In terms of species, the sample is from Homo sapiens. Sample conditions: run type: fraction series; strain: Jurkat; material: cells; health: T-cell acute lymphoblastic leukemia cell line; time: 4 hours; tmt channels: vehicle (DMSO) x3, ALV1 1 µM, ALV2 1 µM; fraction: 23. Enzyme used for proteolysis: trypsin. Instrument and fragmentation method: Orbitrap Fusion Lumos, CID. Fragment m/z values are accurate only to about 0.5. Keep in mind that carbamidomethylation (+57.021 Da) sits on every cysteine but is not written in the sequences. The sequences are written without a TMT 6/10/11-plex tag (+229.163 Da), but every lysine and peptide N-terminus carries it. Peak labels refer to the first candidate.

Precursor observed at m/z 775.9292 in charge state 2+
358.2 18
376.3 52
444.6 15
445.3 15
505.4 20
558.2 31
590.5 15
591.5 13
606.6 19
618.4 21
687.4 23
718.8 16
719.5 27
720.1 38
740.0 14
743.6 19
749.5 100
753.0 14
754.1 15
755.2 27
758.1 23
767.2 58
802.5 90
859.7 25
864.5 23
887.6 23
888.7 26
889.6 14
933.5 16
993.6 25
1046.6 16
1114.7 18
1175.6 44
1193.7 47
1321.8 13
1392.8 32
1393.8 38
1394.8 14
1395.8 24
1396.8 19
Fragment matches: y4 = 749.5 | b5 = 802.5 | precursor-18(2+) = 767.2 | y1 = 376.3 | y8 = 1193.7 | b8 = 1175.6 | y6 = 993.6 | b4 = 687.4 | y5 = 864.5 | y3 = 618.4 | y2 = 505.4 | b1 = 358.2 | b6 = 933.5 | b7 = 1046.6 | b2 = 445.3
Proposed peptide: QSLEDMLEK
Match confidence: 99%
Chemical formula: C61[13C]8H117N13[15N]2O22S
Calculated monoisotopic mass: 1549.8427 Da
Precursor error: +0.7 ppm
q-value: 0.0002
Taxon: Homo sapiens
Stretches of unproven order: none